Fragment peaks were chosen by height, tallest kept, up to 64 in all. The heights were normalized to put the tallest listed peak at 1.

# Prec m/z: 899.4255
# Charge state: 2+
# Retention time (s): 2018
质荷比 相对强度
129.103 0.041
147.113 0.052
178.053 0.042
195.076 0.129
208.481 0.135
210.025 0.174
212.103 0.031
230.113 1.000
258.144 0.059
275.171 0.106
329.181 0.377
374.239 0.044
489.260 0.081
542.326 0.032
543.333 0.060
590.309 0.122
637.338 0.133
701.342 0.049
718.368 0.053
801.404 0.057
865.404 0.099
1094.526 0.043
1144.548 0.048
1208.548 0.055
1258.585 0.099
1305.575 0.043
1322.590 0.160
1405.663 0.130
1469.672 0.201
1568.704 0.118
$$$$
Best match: TQVFNNTQM[+15.9949]QTDVQK
ID confidence: very high
PTMs: oxidation on M9 | Molecular formula: C74H120N22O28S | Matched intensity: 74% | Bonds covered: 11 of 14 | Source protein: DUF4333 domain-containing protein (RAM_24825, A0A9R0NZF2) | Organism: Amycolatopsis mediterranei | Neutral mass: 1796.836 Da | Order taken from the database: T1-Q2, T7-Q8
Annotated peaks:
y(1)-H2O+ 129.103
y(1)+ 147.113
b(2)-H2O+ 212.103
b(2)+ 230.113
y(2)-NH3+ 258.144
y(2)+ 275.171
b(3)+ 329.181
y(3)+ 374.239
y(4)+ 489.260
y(5)+ 590.309
y(6)-NH3+ 701.342
y(6)+ 718.368
y(7)-CH4SO+ 801.404
y(7)+ 865.404
y(9)+ 1094.526
b(10)+ 1208.548
y(11)-NH3+ 1305.575
y(11)+ 1322.590
y(12)-CH4SO+ 1405.663
y(12)+ 1469.672

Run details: Species sampled: Amycolatopsis mediterranei S699. Experimental condition: material: cells. For digestion, trypsin was used. Acquired on Q Exactive.